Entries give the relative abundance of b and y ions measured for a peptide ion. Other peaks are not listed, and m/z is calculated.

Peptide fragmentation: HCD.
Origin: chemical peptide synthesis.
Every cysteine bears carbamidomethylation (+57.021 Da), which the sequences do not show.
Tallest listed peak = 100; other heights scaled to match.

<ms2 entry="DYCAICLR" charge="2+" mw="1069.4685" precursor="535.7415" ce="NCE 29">
<mass>175.1190 279.0975 281.1625 288.2030 396.6964 439.1282 448.2337 478.2281 510.1653 561.3177 623.2494 632.3549 792.3855</mass>
<height>8.3 16.2 1.7 6.1 26.4 17.6 39.4 1.9 5.6 56.8 0.9 92.1 100.0</height>
<label>"y(1)" "b(2)" "y(4)^2" "y(2)" "y(6)^2" "b(3)" "y(3)" "y(7)^2" "b(4)" "y(4)" "b(5)" "y(5)" "y(6)"</label>
</ms2>

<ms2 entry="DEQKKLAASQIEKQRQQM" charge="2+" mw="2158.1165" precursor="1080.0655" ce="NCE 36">
<mass>245.0768 373.1354 406.1755 501.2303 562.2766 629.3253 690.3351 742.4094 813.4465 818.4301 829.9540 884.4836 941.5107 947.4727 971.5156 1060.5568</mass>
<height>100.0 54.8 5.3 11.3 23.9 27.9 24.1 41.6 19.4 42.1 5.5 7.4 3.4 21.6 3.9 13.3</height>
<label>"b(2)" "b(3)" "y(3)" "b(4)" "y(4)" "b(5)" "y(5)" "b(6)" "b(7)" "y(6)" "y(14)^2" "b(8)" "b(16)^2" "y(7)" "b(9)" "y(8)"</label>
</ms2>

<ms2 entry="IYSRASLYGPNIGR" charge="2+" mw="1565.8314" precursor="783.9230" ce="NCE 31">
<mass>175.1190 232.1404 277.1547 345.2245 520.2878 613.3416 645.8493 776.4050 889.4890 954.5043 976.5211 1011.5258 1047.5582 1222.6215 1392.7271</mass>
<height>100.0 21.0 26.1 17.5 36.4 80.6 35.1 63.7 23.5 41.0 53.2 31.6 59.3 35.3 52.6</height>
<label>"y(1)" "y(2)" "b(2)" "y(3)" "b(4)" "y(6)" "y(12)^2" "y(7)" "y(8)" "b(8)" "y(9)" "b(9)" "y(10)" "b(11)" "b(13)"</label>
</ms2>

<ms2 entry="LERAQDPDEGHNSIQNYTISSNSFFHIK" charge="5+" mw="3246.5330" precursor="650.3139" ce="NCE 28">
<mass>147.1128 243.1339 260.1969 357.1825 397.2558 490.2534 533.7695 544.3242 590.3115 598.3307 602.2785 629.3196 640.8353 681.8053 690.3155 713.3577 725.3213 778.4246 779.3884 781.8633 813.3839 845.8926 892.4676 902.9141 979.4996 984.4457 1066.5316 1179.6157</mass>
<height>39.7 15.0 8.4 30.2 16.4 10.4 25.2 21.4 14.6 43.1 9.9 10.2 14.9 23.6 15.2 100.0 90.6 22.0 20.1 46.4 15.1 43.4 30.4 49.0 31.7 14.0 64.2 14.0</height>
<label>"y(1)" "b(2)" "y(2)" "b(6)^2" "y(3)" "y(8)^2" "y(9)^2" "y(4)" "y(10)^2" "b(5)" "b(16)^3" "y(16)^3" "y(11)^2" "b(12)^2" "b(18)^3" "b(6)" "b(13)^2" "y(6)" "y(13)^2" "b(14)^2" "y(21)^3" "b(15)^2" "y(7)" "b(16)^2" "y(8)" "b(17)^2" "y(9)" "y(10)"</label>
</ms2>

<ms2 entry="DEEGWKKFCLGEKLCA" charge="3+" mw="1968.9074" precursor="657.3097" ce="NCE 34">
<mass>245.0768 250.0856 363.1697 374.1194 431.1409 491.2646 617.2202 677.3287 790.4128 798.9049 863.4262 1097.5118</mass>
<height>100.0 46.2 6.3 8.5 5.9 10.6 4.6 29.2 11.1 14.2 13.0 4.4</height>
<label>"b(2)" "y(2)" "y(3)" "b(3)" "b(4)" "y(4)" "b(5)" "y(6)" "y(7)" "y(13)^2" "y(14)^2" "y(9)"</label>
</ms2>

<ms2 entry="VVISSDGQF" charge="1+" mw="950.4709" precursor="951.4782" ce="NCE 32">
<mass>166.0863 199.1441 294.1448 312.2282 399.2602 553.2253 601.3192 640.2573 658.3406 753.3414</mass>
<height>2.7 100.0 12.0 28.8 14.8 7.8 5.5 7.2 2.9 4.6</height>
<label>"y(1)" "b(2)" "y(2)" "b(3)" "b(4)" "y(5)" "b(6)" "y(6)" "b(7)" "y(7)"</label>
</ms2>

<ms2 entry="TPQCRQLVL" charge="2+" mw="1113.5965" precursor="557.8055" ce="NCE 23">
<mass>132.1019 199.1077 231.1703 386.1819 442.7240 458.7553 492.2582 507.2817 628.4141 788.4447 884.4407 916.5033</mass>
<height>6.4 4.7 12.1 3.0 40.6 6.7 100.0 14.5 2.6 8.3 18.6 8.5</height>
<label>"y(1)" "b(2)" "y(2)" "b(6)^2" "b(7)^2" "y(7)^2" "b(8)^2" "y(8)^2" "y(5)" "y(6)" "b(7)" "y(7)"</label>
</ms2>

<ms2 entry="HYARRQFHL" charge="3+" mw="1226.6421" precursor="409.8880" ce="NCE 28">
<mass>132.1019 269.1608 301.1295 342.6881 406.7173 416.2292 464.2672 480.2516 528.2678 545.7989 548.7810</mass>
<height>15.4 4.9 7.7 2.4 5.4 2.5 18.6 20.6 3.6 100.0 42.1</height>
<label>"y(1)" "y(2)" "b(2)" "b(5)^2" "b(6)^2" "y(3)" "y(7)^2" "b(7)^2" "b(4)" "y(8)^2" "b(8)^2"</label>
</ms2>

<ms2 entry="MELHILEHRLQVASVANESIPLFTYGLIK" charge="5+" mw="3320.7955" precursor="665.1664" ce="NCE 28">
<mass>147.1128 187.1441 260.1969 261.0904 297.1865 373.2809 387.2062 430.3024 467.5871 500.6099 511.2333 524.2889 526.3130 553.2996 580.3057 582.8550 586.3224 593.3657 610.0015 624.3174 648.0157 691.0300 694.4134 700.8770 720.0406 737.4014 750.4112 785.9297 829.4458 841.4818 862.4744 866.4440 878.9800 912.0011 914.4985 954.5659 971.5200 1021.5426 1036.0413 1051.6187 1079.5574 1159.6041</mass>
<height>16.6 4.4 9.3 3.4 2.3 2.5 2.7 8.0 2.4 3.1 7.1 8.5 100.0 16.5 11.5 4.0 4.2 8.3 6.9 7.8 10.6 14.1 18.2 11.3 4.7 8.8 12.9 19.4 50.7 59.4 6.0 7.2 41.7 4.0 67.2 17.9 44.3 3.2 9.8 92.5 10.6 3.2</height>
<label>"y(1)" "y(3)^2" "y(2)" "b(2)" "y(5)^2" "y(3)" "b(9)^3" "y(4)" "b(11)^3" "b(12)^3" "b(4)" "b(13)^3" "y(9)^2" "b(14)^3" "b(9)^2" "y(10)^2" "b(15)^3" "y(5)" "b(16)^3" "b(5)" "b(17)^3" "b(18)^3" "y(6)" "b(11)^2" "b(19)^3" "b(6)" "b(12)^2" "b(13)^2" "b(14)^2" "y(7)" "y(23)^3" "b(7)" "b(15)^2" "y(17)^2" "b(16)^2" "y(8)" "b(17)^2" "b(27)^3" "b(18)^2" "y(9)" "b(19)^2" "b(9)"</label>
</ms2>